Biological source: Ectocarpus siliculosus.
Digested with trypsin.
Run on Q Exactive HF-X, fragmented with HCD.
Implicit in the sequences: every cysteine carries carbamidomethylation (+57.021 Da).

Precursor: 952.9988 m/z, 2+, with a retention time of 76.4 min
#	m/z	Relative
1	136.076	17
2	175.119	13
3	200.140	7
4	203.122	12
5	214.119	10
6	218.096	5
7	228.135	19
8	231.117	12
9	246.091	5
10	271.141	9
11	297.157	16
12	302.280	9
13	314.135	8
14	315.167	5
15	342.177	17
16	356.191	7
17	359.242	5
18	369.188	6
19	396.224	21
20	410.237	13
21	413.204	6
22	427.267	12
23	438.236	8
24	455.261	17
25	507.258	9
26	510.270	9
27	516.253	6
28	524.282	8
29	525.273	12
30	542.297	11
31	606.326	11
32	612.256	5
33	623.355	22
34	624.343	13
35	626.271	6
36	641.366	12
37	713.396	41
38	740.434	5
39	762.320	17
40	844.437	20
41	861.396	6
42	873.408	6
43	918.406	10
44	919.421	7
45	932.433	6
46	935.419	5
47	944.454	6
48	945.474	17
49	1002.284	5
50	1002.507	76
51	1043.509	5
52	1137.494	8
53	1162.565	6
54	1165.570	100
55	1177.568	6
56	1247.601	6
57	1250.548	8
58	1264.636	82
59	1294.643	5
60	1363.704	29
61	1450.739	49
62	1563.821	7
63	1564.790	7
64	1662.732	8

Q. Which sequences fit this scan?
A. AGVNLSVVYGTMPQEALR
Probability correct: 0.99
Next best: none found

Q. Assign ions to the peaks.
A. 175.119 [y(1)], 359.242 [y(3)], 713.396 [y(6)], 844.437 [y(7)], 945.474 [y(8)], 1002.507 [y(9)], 1165.570 [y(10)], 1264.636 [y(11)], 1363.704 [y(12)], 1450.739 [y(13)], 1563.821 [y(14)], 228.135 [b(3)], 342.177 [b(4)], 455.261 [b(5)], 542.297 [b(6)], 641.366 [b(7)], 740.434 [b(8)], 1247.601 [y(11)-17], 438.236 [b(5)-17], 524.282 [b(6)-18], 525.273 [b(6)-17], 623.355 [b(7)-18], 624.343 [b(7)-17], 200.140 [a(3)], 427.267 [a(5)], 214.119 [int(VN)], 271.141 [int(GVN)], 297.157 [int(NLS-18)], 315.167 [int(NLS)], 136.076 [Imm-Y]

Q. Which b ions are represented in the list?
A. b3, b4, b5, b6, b7 and b8.

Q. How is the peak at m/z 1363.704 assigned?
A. You are looking at y(12) at m/z 1363.704, which corresponds to the last 12 residues (VVYGTMPQEALR), charge 1+.

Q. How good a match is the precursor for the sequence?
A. +0.2 ppm, based on a calculated m/z of 952.9986.

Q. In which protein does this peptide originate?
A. coproporphyrinogen oxidase (CPX1, D7FL60), residues 135 to 152.